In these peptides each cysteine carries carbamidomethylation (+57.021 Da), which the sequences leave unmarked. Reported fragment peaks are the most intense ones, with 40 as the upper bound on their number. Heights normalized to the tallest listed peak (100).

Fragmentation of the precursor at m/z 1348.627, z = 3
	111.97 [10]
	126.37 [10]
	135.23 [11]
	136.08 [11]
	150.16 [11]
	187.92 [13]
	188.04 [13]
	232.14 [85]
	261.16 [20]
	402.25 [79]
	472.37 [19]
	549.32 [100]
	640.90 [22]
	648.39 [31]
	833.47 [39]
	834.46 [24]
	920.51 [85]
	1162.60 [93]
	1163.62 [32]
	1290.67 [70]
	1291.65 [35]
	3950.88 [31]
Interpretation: IYDTKLGTDKCDNSSMSLQM[Oxidation]GYTQGANQSGQVFGLGR [0.30] or IYDTKLGTDKCDNSSM[Oxidation]SLQMGYTQGANQSGQVFGLGR [0.25] or another sequence or form [0.45]
Localization is not certain.
What each peak is, taking the likeliest candidate:
232.14,y2 +GR
402.25,y4 +GL
549.32,y5 +F
648.39,y6 +V
833.47,y8 +GQ
920.51,y9 +S
1162.60,y11 +NQ
1290.67,y13 +GA
136.08,imm(Y)

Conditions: The material is from Homo sapiens. Fragmentation: HCD.